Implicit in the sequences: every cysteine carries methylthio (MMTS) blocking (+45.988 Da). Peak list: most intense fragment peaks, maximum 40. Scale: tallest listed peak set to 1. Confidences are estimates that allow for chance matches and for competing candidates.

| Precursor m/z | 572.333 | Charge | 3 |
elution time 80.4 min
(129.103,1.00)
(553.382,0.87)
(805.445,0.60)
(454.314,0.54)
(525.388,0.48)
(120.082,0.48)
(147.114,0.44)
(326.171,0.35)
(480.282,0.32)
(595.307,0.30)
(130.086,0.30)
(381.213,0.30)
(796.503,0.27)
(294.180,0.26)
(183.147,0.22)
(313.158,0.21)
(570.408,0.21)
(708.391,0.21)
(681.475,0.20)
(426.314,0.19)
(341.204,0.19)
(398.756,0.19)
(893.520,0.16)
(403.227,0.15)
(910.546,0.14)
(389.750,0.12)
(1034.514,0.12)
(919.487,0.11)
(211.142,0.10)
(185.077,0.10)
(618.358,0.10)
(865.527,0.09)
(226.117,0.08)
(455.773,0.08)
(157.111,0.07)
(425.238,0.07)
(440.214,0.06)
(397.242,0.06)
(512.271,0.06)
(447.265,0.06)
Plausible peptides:
- RLALVKDNPLDVSFK	99%
PTMs: none; Elemental formula: C78H131N21O22; Backbone bonds with an ion: 11 of 14; Observed mass: 1713.977 Da
Peak annotations:
147.11 y1 +K
294.18 y2 +F
381.21 y3 +S
480.28 y4 +V
595.31 y5 +D
708.39 y6 +L
805.45 y7 +P
403.23 y7++
919.49 y8 +N
1034.51 y9 +D
454.31 b4
553.38 b5 +V
681.48 b6 +K
796.50 b7 +D
398.76 b7++
910.55 b8 +N
455.77 b8++
618.36 b11++ +PLD
129.10 y1-H2O
130.09 y1-NH3
389.75 b7-H2O++
893.52 b8-NH3
447.27 b8-NH3++
525.39 a5
211.14 int(PL)
326.17 int(PLD)
425.24 int(PLDV)
440.21 int(DNPL)
512.27 int(PLDVS)
120.08 imm(F)

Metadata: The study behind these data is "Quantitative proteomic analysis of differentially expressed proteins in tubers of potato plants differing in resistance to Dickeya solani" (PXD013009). The analysed material came from Solanum tuberosum. Sample details: material: tuber tissue. The enzyme used for digestion was trypsin. The measurements were made on Q Exactive.